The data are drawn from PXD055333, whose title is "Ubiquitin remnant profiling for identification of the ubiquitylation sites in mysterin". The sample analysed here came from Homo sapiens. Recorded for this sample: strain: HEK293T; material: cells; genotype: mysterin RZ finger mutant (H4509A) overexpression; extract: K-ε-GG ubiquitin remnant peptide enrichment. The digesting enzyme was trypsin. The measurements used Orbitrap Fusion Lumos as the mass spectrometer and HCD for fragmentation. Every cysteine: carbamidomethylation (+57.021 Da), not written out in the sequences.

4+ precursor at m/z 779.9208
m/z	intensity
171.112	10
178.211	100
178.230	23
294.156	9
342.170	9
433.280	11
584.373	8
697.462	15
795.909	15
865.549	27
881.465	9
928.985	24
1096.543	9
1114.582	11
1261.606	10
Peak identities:
m/z 865.549: y8
m/z 697.462: y6
m/z 433.280: y8++
m/z 171.112: b2
m/z 584.373: y5
Likeliest peptide: VAVWILEK[GG]YYHDFPVYNPALLNLPK (0.60)